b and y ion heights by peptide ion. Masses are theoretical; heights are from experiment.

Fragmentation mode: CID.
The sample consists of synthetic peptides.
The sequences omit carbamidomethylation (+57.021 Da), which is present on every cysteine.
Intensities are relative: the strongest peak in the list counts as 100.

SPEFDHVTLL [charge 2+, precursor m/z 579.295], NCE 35
mz[185.092] = 2 = b2; mz[245.186] = 10 = y2; mz[314.135] = 4 = b3; mz[346.234] = 2 = y3; mz[357.148] = 6 = b6 2+
mz[406.682] = 2 = b7 2+; mz[445.302] = 1 = y4; mz[457.206] = 22 = b8 2+; mz[461.203] = 5 = b4; mz[487.253] = 2 = y8 2+
mz[513.748] = 100 = b9 2+; mz[535.779] = 9 = y9 2+; mz[697.388] = 4 = y6; mz[713.289] = 4 = b6; mz[812.357] = 10 = b7
mz[844.456] = 5 = y7; mz[913.405] = 25 = b8; mz[973.499] = 3 = y8; mz[1026.489] = 22 = b9

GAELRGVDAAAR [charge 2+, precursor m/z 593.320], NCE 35
mz[175.119] = 3 = y1; mz[258.108] = 3 = b3; mz[317.193] = 1 = y3; mz[371.193] = 5 = b4; mz[388.230] = 91 = y4
mz[399.709] = 3 = b8 2+; mz[408.228] = 1 = y8 2+; mz[435.227] = 2 = b9 2+; mz[464.770] = 90 = y9 2+; mz[470.746] = 3 = b10 2+
mz[503.257] = 4 = y5; mz[506.265] = 2 = b11 2+; mz[527.294] = 12 = b5; mz[529.291] = 19 = y10 2+; mz[564.810] = 6 = y11 2+
mz[584.315] = 20 = b6; mz[602.326] = 1 = y6; mz[659.347] = 22 = y7; mz[683.383] = 3 = b7; mz[798.410] = 100 = b8
mz[869.448] = 4 = b9; mz[928.532] = 2 = y9; mz[940.485] = 7 = b10; mz[1011.522] = 12 = b11

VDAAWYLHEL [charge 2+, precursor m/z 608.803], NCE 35
mz[215.103] = 16 = b2; mz[261.145] = 2 = y2; mz[286.140] = 20 = b3; mz[357.177] = 17 = b4; mz[398.203] = 33 = y3
mz[430.719] = 4 = y6 2+; mz[466.237] = 1 = y7 2+; mz[478.735] = 4 = b8 2+; mz[501.756] = 7 = y8 2+; mz[511.287] = 37 = y4
mz[543.256] = 63 = b5; mz[559.269] = 4 = y9 2+; mz[674.351] = 100 = y5; mz[706.320] = 19 = b6; mz[819.404] = 25 = b7
mz[860.430] = 86 = y6; mz[931.467] = 26 = y7; mz[956.462] = 8 = b8; mz[1002.504] = 33 = y8; mz[1085.505] = 7 = b9
mz[1117.531] = 5 = y9

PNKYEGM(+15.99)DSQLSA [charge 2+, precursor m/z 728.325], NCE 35
mz[212.103] = 6 = b2; mz[290.171] = 9 = y3; mz[340.198] = 26 = b3; mz[476.197] = 6 = b8 2+; mz[503.261] = 23 = b4
mz[505.262] = 20 = y5; mz[519.714] = 6 = b9 2+; mz[583.743] = 26 = b10 2+; mz[620.289] = 20 = y6; mz[622.777] = 31 = y11 2+
mz[632.304] = 83 = b5; mz[640.285] = 100 = b11 2+; mz[679.798] = 9 = y12 2+; mz[683.801] = 74 = b12 2+; mz[689.325] = 11 = b6
mz[767.324] = 3 = y7; mz[824.345] = 40 = y8; mz[836.361] = 29 = b7; mz[951.388] = 57 = b8; mz[953.388] = 23 = y9
mz[1038.420] = 11 = b9; mz[1116.451] = 11 = y10; mz[1166.478] = 31 = b10; mz[1244.546] = 9 = y11; mz[1279.562] = 9 = b11